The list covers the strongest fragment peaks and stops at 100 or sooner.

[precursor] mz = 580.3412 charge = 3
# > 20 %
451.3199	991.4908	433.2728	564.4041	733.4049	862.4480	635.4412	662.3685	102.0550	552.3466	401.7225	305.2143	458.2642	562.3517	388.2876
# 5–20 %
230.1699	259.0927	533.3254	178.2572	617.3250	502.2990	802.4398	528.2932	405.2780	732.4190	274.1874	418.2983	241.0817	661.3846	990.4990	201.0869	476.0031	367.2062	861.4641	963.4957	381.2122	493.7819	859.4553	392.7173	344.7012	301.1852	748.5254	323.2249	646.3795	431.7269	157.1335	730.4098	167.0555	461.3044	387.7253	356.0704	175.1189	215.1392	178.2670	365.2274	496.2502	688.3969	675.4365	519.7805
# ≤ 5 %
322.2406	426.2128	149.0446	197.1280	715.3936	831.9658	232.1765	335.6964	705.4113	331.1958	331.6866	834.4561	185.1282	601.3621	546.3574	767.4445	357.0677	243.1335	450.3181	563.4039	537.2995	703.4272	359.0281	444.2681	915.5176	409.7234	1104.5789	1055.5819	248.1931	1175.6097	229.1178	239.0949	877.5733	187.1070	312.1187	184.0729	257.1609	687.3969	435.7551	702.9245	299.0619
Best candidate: (+304.21)-LDEAEQ(+0.98)LALK(+304.21) (0.50); (+304.21)-LDEAEQ(+0.98)IALK(+304.21) (0.50)
Measured neutral mass: 1738.002 Da
Marked peaks under the best match: 451.32 -> y1, 564.40 -> y2, 635.44 -> y3, 748.53 -> y4, 877.57 -> y5, 418.30 -> b1, 533.33 -> b2, 662.37 -> b3, 733.40 -> b4, 862.45 -> b5, 991.49 -> b6, 1104.58 -> b7, 1175.61 -> b8, 715.39 -> b4-18, 705.41 -> a4, 834.46 -> a5, 963.50 -> a6, 157.13 -> int. LA-28, 185.13 -> int. LA, 201.09 -> int. EA, 215.14 -> int. Q(+0.98)L-28, 241.08 -> int. EQ(+0.98)-18, 243.13 -> int. Q(+0.98)L, 259.09 -> int. EQ(+0.98), 102.06 -> imm. E, 305.21 -> cleaved tag

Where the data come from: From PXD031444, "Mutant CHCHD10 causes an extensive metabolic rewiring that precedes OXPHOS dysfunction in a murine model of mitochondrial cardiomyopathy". Origin (species): Mus musculus. Experimental condition: material: heart. Enzyme used for proteolysis: trypsin. Tandem mass spectra were obtained on Orbitrap Fusion Lumos by means of HCD fragmentation.